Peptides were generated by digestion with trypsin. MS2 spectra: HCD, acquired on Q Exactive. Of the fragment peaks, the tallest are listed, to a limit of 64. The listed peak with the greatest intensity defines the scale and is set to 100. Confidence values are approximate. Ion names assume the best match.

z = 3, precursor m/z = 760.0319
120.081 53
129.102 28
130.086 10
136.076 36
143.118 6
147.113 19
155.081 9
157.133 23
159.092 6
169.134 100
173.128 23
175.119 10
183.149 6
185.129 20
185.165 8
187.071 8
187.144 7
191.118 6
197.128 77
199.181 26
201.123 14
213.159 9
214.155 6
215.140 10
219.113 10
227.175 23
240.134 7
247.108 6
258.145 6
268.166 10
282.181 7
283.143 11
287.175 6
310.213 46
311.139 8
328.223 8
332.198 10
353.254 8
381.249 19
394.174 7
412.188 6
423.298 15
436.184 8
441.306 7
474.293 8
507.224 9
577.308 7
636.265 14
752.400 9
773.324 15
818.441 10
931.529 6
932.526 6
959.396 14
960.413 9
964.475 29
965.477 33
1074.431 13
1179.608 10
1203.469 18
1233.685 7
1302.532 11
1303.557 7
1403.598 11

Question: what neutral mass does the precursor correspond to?
Evaluating 3 × (m/z − 1.00728) gives 2277.074 Da.

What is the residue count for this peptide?
Length: 19 residues.

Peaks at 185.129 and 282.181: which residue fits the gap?
A gap of 97.052 fits proline (P), residue mass 97.053.

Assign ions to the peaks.
147.113 (y1 +K); 436.184 (y3 +C(cam)E); 507.224 (y4 +A); 636.265 (y5 +E); 773.324 (y6 +H); 959.396 (y7 +W); 1074.431 (y8 +D); 1203.469 (y9 +E); 1302.532 (y10 +V); 1403.598 (y11 +T); 185.129 (b2 +LA); 282.181 (b3 +P); 381.249 (b4 +V); 129.102 (y1-H2O); 130.086 (y1-NH3); 258.145 (y2-H2O); 157.133 (a2); 353.254 (a4); 268.166 (APV internal); 310.213 (PVL internal); 332.198 (LAF internal); 394.174 (FYT-H2O internal); 412.188 (FYT internal); 120.081 (imm(F)); 136.076 (imm(Y)); 159.092 (imm(W))

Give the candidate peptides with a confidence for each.
LAPVLAFYTVEDWHEAC(cam)EK, probability 99%

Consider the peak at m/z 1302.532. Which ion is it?
Assignment for m/z 1302.532: y10, i.e. the last 10 residues (VEDWHEACEK), charge 1+.